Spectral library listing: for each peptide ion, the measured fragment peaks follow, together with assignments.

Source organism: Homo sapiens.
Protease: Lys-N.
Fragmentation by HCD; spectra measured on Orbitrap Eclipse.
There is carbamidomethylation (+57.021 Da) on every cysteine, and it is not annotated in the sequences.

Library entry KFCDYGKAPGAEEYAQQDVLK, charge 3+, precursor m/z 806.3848
```text
	129.102:100 y1-H2O+
	130.086:12 y1-NH3+
	136.075:12 imm. Y
	147.112:28 y1+
	155.080:9 internal PG
	226.118:14 internal APG
	229.040:7
	260.197:22 y2+
	276.064:7 internal CD
	276.169:9 b2+
	355.159:12 internal PGAE
	359.262:10 y3+
	423.132:7 internal FCD
	439.129:7 internal CDY
	474.288:9 y4+
	476.717:9 b8-H2O++
	484.200:13 internal PGAEE
	496.146:8 internal CDYG
	551.230:22 b4+
	584.280:6
	598.282:7 b11++
	602.348:14 y5+
	647.265:7 internal PGAEEY
	648.804:6
	662.796:13 b12++
	677.271:6
	695.278:10
	713.368:9
	714.284:8 b5+
	715.845:6 y13-NH3++
	718.299:11
	724.355:57 y13++
	727.322:17 b13++
	730.413:17 y6+
	771.317:16 b6+
	788.334:13
	794.856:8
	800.708:13 p-NH3+++
	801.451:41 y7+
	802.435:10
	808.855:12 b14++
	824.322:6
	830.358:6
	842.356:17
	844.371:16 b15++
	899.403:23 b7+
	908.403:9 b16++
	952.432:26 b8-H2O+
	964.513:39 y8+
	970.445:43 b8+
	974.421:6
	1029.945:19 b18++
	1071.479:10 y19++
	1076.530:6 y9-NH3+
	1089.442:13
	1093.547:26 y9+
	1145.025:8 y20++
	1188.520:6
	1222.605:24 y10+
	1223.589:14
	1293.624:8 y11+
	1350.638:23 y12+
	1447.704:39 y13+
	1518.740:10 y14+
```
Assignment confidence: confident